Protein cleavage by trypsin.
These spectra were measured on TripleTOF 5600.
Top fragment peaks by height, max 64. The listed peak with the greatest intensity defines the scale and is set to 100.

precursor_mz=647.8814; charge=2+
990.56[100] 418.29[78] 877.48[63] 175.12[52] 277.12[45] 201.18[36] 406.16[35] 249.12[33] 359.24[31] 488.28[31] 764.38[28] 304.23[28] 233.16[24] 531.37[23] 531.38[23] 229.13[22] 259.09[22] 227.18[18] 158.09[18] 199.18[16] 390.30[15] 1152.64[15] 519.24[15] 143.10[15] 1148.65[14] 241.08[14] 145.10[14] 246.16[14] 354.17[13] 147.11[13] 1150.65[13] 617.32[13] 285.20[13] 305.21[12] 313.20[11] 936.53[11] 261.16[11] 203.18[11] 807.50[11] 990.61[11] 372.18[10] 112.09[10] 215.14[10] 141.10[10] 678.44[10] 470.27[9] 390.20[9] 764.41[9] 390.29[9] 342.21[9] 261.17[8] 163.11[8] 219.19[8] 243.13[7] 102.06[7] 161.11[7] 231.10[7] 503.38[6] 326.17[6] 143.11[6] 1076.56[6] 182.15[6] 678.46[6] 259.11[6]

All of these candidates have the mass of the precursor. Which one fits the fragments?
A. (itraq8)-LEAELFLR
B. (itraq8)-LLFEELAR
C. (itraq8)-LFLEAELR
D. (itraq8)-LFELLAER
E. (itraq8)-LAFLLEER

Chosen: B ((itraq8)-LLFEELAR).

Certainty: very strong
Peak labels: 102.06: Imm-E, 112.09: Imm-R-NH3, 158.09: y1-NH3+, 175.12: y1+, 229.13: y2-NH3+, 246.16: y2+, 305.21: whole tag, 342.21: y3-NH3+, 359.24: y3+, 390.20: int. LFE, 390.30: a1+, 406.16: int. FEE, 418.29: b1+, 470.27: y4-H2O+, 488.28: y4+, 503.38: a2+, 519.24: int. LFEE, 531.38: b2+, 617.32: y5+, 678.44: b3+, 764.38: y6+, 807.50: b4+, 877.48: y7+, 936.53: b5+